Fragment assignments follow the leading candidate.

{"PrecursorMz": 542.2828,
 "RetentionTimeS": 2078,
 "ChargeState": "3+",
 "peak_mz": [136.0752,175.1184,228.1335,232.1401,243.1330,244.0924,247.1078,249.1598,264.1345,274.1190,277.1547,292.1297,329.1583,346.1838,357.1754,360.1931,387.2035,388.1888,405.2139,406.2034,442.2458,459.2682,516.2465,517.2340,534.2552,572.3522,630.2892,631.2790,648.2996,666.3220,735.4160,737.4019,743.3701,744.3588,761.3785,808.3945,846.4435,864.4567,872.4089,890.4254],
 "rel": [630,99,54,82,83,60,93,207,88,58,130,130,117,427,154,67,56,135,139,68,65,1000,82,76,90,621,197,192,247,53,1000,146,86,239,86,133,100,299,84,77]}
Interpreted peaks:
* 175.1184 = y1 +R
* 232.1401 = y2 +G
* 346.1838 = y3 +N
* 459.2682 = y4 +L
* 572.3522 = y5 +L
* 735.4160 = y6 +Y
* 864.4567 = y7 +E
* 292.1297 = b2 +QY
* 405.2139 = b3 +I
* 534.2552 = b4 +E
* 648.2996 = b5 +N
* 761.3785 = b6 +I
* 890.4254 = b7 +E
* 329.1583 = y3-NH3
* 442.2458 = y4-NH3
* 846.4435 = y7-H2O
* 274.1190 = b2-H2O
* 387.2035 = b3-H2O
* 388.1888 = b3-NH3
* 516.2465 = b4-H2O
* 517.2340 = b4-NH3
* 630.2892 = b5-H2O
* 631.2790 = b5-NH3
* 743.3701 = b6-H2O
* 744.3588 = b6-NH3
* 872.4089 = b7-H2O
* 264.1345 = a2
* 228.1335 = int(NI)
* 243.1330 = int(IE)
* 244.0924 = int(EN)
* 249.1598 = int(YI-CO)
* 277.1547 = int(YI)
* 357.1754 = int(IEN)
* 136.0752 = immonium Y
Putative IDs:
* QYIENIEYLLNGR (confidence 99%)
PTMs: none | Formula: C73H113N19O23 | Mass error: +0.6 ppm | Protein: Metallo-beta-lactamase domain protein (HMPREF0397_1186, D5RDA1) | Position in protein: 59-71 | Neutral mass: 1623.827 Da

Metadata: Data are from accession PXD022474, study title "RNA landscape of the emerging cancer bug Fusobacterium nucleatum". The sample is from Fusobacterium nucleatum subsp. nucleatum ATCC 23726. Experimental condition: strain: ATCC 23726. The proteins had been digested by trypsin. Acquisition: HCD on Orbitrap Fusion.